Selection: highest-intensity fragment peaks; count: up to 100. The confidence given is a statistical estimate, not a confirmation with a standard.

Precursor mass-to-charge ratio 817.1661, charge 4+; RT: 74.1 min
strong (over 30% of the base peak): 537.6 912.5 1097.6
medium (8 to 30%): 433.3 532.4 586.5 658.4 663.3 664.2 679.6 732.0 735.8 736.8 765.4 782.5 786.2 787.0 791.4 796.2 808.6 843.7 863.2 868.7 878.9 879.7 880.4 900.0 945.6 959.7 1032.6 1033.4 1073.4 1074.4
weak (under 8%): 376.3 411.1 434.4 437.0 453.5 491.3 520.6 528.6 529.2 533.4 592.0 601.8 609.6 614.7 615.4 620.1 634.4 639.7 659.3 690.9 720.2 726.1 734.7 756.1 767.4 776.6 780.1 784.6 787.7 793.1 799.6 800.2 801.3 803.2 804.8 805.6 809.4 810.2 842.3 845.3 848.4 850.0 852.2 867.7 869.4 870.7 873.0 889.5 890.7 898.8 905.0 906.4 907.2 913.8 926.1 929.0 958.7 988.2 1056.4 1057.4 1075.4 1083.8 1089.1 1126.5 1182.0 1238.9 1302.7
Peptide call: [TMT6plex]-AYHEQLSVAEITNAC[Carbamidomethyl]FEPANQM[Carbamidomethyl]VK[TMT6plex]
Probability correct: 60%
Explained peaks: y_1 (376.3); y_7++ (537.6); y_3 (663.3); b_10++ (679.6); b_11++ (735.8); b_12++ (786.2); y_4 (791.4); b_13++ (843.7); b_14++ (878.9); b_16++ (1032.6); y_7 (1073.4); y_7 isotope (1074.4)

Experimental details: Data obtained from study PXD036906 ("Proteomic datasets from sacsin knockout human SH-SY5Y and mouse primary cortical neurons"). The analysed material came from Mus musculus. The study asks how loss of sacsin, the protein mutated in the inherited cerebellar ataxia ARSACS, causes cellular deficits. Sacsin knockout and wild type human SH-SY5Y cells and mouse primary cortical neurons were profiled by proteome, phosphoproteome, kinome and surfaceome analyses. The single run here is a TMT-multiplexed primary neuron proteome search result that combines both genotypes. The proteins were cleaved with trypsin. The fragments were produced by CID. The fragment scans are low resolution (about ±0.5 m/z).